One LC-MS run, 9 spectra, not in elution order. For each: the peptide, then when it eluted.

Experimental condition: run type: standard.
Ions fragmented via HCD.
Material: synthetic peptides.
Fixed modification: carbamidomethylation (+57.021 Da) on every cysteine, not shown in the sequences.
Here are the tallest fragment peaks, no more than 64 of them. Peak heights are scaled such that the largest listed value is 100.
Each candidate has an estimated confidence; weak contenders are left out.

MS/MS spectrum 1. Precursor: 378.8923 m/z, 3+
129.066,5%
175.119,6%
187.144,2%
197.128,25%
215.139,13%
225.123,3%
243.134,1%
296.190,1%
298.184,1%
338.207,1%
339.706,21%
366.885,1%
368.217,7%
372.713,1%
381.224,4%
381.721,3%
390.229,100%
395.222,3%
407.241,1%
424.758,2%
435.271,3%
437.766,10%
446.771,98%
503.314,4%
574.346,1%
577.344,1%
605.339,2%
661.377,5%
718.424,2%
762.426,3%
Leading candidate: EILTSRFLR, probability 0.99
Assignments:
ion	m/z
y(1)	175.119
a(2)	215.139
b(2)-18	225.123
b(2)	243.134
y(4)^2+	296.190
y(7)^3+	298.184
b(3)-18	338.207
y(5)^2+	339.706
y(6)-18^2+	381.224
y(6)-17^2+	381.721
y(6)^2+	390.229
y(3)	435.271
y(7)-18^2+	437.766
y(7)^2+	446.771
y(8)^2+	503.314
y(4)-17	574.346
y(5)-17	661.377
y(6)-17	762.426
RT: 35.4 min

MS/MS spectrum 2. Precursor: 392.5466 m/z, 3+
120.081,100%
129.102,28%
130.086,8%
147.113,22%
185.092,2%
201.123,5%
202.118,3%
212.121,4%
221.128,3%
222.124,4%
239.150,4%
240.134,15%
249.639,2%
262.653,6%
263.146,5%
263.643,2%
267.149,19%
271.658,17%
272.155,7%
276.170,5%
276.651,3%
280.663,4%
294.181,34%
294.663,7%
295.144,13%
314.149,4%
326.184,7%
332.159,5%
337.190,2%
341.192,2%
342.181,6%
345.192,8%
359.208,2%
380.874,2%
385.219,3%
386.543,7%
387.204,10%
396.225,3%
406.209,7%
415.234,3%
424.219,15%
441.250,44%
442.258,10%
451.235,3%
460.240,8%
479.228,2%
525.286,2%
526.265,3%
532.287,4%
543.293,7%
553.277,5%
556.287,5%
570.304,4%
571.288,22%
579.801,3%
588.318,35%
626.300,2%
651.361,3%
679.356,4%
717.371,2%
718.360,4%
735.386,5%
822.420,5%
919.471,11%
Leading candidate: QKPSFFFFK, probability 0.99
Assignments:
ion	m/z
b(2)-18^2+	120.081
y(1)-18	129.102
y(1)-17	130.086
y(1)	147.113
internal PS	185.092
b(4)-18^2+	212.121
b(4)^2+	221.128
b(2)-18	239.150
b(2)-17	240.134
internal FF-28	267.149
y(2)-18	276.170
y(2)	294.181
b(5)^2+	294.663
internal FF	295.144
internal PSF-18	314.149
internal PSF	332.159
b(3)-17	337.190
p-18^3+	386.543
b(4)-17	424.219
b(4)	441.250
y(7)-18^2+	451.235
y(7)^2+	460.240
internal PSFF	479.228
b(5)-18	570.304
b(5)-17	571.288
b(5)	588.318
internal PSFFF	626.300
b(6)-18	717.371
b(6)-17	718.360
b(6)	735.386
y(6)	822.420
y(7)	919.471
RT: 43.5 min

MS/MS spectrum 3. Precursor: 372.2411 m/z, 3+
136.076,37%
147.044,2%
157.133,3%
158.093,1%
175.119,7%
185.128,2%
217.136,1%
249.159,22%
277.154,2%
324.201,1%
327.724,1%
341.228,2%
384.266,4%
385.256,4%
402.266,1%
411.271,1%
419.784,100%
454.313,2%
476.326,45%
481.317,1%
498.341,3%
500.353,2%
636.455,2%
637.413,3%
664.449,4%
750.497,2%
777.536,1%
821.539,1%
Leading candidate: YIAIRIPLR, probability 0.99
Assignments:
ion	m/z
imm. Y	136.076
internal IA-28	157.133
y(1)-17	158.093
y(1)	175.119
internal IA	185.128
a(2)	249.159
b(2)	277.154
y(5)^2+	327.724
internal AIR	341.228
y(6)^2+	384.266
y(3)	385.256
y(7)-17^2+	411.271
y(7)^2+	419.784
internal IAIR	454.313
y(8)^2+	476.326
y(4)-17	481.317
y(4)	498.341
y(5)-17	637.413
y(6)-17	750.497
y(7)-17	821.539
RT: 41.2 min

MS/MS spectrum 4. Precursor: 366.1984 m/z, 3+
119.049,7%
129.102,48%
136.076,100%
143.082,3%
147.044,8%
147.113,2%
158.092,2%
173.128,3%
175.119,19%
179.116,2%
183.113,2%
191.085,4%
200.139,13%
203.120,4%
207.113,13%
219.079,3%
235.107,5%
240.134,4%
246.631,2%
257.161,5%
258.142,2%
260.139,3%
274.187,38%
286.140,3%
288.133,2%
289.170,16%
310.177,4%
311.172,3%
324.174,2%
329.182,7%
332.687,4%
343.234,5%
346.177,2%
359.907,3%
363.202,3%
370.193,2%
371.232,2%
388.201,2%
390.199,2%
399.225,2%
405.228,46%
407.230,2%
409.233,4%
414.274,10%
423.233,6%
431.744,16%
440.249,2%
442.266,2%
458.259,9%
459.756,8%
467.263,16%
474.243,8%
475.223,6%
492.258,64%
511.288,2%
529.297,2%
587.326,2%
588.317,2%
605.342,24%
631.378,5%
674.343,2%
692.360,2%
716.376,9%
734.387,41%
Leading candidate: YAKELSMVR, probability 0.99
Assignments:
ion	m/z
imm. Y	136.076
y(1)-17	158.092
y(1)	175.119
internal SM-28	191.085
internal AK	200.139
y(3)^2+	203.120
a(2)	207.113
internal SM	219.079
b(2)	235.107
y(2)-17	257.161
y(2)	274.187
internal AKE-18	311.172
internal AKE	329.182
b(3)-17	346.177
b(3)	363.202
y(3)-17	388.201
y(3)	405.228
y(7)-17^2+	423.233
y(7)^2+	431.744
internal AKEL	442.266
y(8)-18^2+	458.259
y(8)^2+	467.263
b(4)-17	475.223
y(4)	492.258
y(5)-17	588.317
y(5)	605.342
b(6)	692.360
y(6)-18	716.376
y(6)	734.387
RT: 24.2 min

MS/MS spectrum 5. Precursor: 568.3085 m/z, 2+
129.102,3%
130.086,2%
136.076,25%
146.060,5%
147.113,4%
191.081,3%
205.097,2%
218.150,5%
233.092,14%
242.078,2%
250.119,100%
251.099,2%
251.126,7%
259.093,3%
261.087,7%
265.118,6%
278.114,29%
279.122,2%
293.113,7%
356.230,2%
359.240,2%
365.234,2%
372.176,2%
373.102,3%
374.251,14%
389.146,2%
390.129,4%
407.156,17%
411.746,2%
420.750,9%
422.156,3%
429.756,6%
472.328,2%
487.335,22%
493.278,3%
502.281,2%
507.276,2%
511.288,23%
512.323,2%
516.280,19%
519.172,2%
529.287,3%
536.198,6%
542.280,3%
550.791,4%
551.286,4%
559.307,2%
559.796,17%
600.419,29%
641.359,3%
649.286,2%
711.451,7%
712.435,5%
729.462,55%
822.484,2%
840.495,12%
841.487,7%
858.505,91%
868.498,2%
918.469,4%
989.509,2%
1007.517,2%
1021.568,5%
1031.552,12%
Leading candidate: NYEELLRAK, probability 0.99
Assignments:
ion	m/z
y(1)-18	129.102
y(1)-17	130.086
imm. Y	136.076
y(1)	147.113
y(2)	218.150
a(2)	250.119
internal EE	259.093
b(2)-17	261.087
internal YE-28	265.118
b(2)	278.114
internal YE	293.113
y(6)-18^2+	356.230
y(6)^2+	365.234
internal EEL	372.176
y(3)	374.251
b(3)-18	389.146
b(3)-17	390.129
b(3)	407.156
y(7)-18^2+	420.750
internal YEE	422.156
y(7)^2+	429.756
y(4)	487.335
y(8)-18^2+	502.281
y(8)^2+	511.288
internal ELLR	512.323
b(4)-17	519.172
b(4)	536.198
p-18^2+	559.307
p-17^2+	559.796
y(5)	600.419
b(5)	649.286
y(6)-18	711.451
y(6)-17	712.435
y(6)	729.462
y(7)-18	840.495
y(7)	858.505
b(7)	918.469
b(8)	989.509
y(8)	1021.568
RT: 29.5 min

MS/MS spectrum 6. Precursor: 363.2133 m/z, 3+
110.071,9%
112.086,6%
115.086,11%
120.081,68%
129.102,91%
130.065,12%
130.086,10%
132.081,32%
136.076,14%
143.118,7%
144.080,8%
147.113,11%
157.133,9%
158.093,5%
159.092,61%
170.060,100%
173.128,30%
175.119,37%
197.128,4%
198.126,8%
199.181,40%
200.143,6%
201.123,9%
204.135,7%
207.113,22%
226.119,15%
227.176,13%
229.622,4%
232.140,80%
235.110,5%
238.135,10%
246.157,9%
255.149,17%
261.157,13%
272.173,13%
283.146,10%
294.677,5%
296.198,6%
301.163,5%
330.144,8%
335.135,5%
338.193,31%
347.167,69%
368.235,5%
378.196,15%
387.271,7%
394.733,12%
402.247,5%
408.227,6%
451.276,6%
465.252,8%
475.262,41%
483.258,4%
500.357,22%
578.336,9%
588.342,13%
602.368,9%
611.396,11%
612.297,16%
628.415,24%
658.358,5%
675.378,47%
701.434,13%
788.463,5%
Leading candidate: WLISIKDGR, probability 0.99
Assignments:
ion	m/z
imm. R-17	112.086
y(1)-17	158.093
imm. W	159.092
y(1)	175.119
y(4)-17^2+	229.622
y(2)	232.140
y(4)^2+	238.135
a(2)	272.173
y(5)^2+	294.677
y(3)-17	330.144
y(6)^2+	338.193
y(3)	347.167
y(7)^2+	394.733
y(8)^2+	451.276
y(4)	475.262
y(5)	588.342
y(6)-17	658.358
y(6)	675.378
y(7)	788.463
RT: 38.0 min

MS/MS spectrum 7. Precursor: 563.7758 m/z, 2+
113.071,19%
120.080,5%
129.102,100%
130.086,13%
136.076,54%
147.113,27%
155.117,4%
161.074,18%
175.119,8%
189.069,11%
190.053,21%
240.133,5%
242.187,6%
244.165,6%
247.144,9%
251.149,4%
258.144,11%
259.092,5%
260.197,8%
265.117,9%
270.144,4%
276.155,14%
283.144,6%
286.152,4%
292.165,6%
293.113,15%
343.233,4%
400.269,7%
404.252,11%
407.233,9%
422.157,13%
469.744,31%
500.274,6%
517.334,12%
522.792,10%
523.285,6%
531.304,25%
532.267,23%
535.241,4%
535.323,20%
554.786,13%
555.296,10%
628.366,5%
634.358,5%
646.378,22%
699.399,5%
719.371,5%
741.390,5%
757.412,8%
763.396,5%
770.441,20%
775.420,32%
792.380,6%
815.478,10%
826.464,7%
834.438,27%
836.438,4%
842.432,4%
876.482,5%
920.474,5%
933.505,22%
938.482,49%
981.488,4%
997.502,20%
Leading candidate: GMYEELKEK, probability 0.99
Assignments:
ion	m/z
y(1)-18	129.102
y(1)-17	130.086
imm. Y	136.076
y(1)	147.113
a(2)	161.074
b(2)	189.069
y(2)-18	258.144
y(2)	276.155
y(3)	404.252
internal YEE	422.157
y(7)^2+	469.744
internal EELK	500.274
y(4)	517.334
internal YEEL	535.241
y(5)-18	628.366
y(5)	646.378
y(6)-18	757.412
y(6)	775.420
y(7)-18	920.474
y(7)	938.482
RT: 23.4 min

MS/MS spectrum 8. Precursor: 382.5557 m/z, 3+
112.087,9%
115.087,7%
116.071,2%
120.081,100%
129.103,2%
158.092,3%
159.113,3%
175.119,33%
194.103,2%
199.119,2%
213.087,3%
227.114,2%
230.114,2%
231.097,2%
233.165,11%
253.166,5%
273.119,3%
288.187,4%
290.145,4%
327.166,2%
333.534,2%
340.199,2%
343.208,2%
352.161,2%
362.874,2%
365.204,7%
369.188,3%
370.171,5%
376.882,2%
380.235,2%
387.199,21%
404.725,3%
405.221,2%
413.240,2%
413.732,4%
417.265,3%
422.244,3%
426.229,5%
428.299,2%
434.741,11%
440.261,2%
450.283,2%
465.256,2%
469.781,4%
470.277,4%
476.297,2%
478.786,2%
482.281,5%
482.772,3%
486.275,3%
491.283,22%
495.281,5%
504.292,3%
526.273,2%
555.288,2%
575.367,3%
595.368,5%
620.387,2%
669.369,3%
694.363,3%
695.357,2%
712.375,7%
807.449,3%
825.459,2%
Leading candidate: FLRSVRPDR, probability 0.98
Assignments:
ion	m/z
imm. R-17	112.087
imm. F	120.081
y(1)-17	158.092
y(1)	175.119
y(3)^2+	194.103
internal PD	213.087
a(2)	233.165
y(2)-17	273.119
y(2)	290.145
y(8)^3+	333.534
internal RSV	343.208
y(6)^2+	365.204
y(3)-18	369.188
y(3)-17	370.171
p-17^3+	376.882
b(6)^2+	380.235
y(3)	387.199
b(3)	417.265
y(7)-17^2+	434.741
internal SVRP	440.261
a(4)	476.297
b(8)^2+	486.275
y(8)-17^2+	491.283
b(4)	504.292
y(4)-17	526.273
y(6)-17	712.375
RT: 17.0 min

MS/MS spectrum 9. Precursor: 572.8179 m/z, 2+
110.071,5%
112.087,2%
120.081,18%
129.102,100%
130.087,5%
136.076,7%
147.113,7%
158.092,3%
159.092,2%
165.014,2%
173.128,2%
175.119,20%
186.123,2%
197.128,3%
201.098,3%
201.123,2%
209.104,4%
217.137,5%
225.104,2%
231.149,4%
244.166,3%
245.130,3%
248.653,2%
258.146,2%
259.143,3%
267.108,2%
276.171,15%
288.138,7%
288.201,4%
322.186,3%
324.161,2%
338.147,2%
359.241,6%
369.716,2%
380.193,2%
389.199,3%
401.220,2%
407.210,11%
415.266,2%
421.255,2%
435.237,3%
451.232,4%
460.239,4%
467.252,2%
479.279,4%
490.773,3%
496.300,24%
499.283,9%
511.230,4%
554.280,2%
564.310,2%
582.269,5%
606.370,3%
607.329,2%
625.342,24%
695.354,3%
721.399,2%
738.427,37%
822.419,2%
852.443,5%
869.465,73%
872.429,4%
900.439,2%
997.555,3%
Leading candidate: FKMLEHALR, probability 0.99
Assignments:
ion	m/z
imm. H	110.071
imm. R-17	112.087
imm. F	120.081
y(1)-17	158.092
y(1)	175.119
internal HA	209.104
internal ML-28	217.137
internal ML	245.130
y(4)^2+	248.653
b(2)-17	259.143
internal EH	267.108
b(2)	276.171
y(2)	288.201
internal HAL	322.186
internal EHA	338.147
y(3)	359.241
y(6)^2+	369.716
internal LEH	380.193
b(3)-18	389.199
b(3)	407.210
y(7)^2+	435.237
internal LEHA	451.232
y(8)-17^2+	490.773
y(4)	496.300
y(8)^2+	499.283
internal MLEH	511.230
p-17^2+	564.310
y(5)-18	607.329
y(5)	625.342
y(6)-17	721.399
y(6)	738.427
y(7)-17	852.443
y(7)	869.465
y(8)	997.555
RT: 27.2 min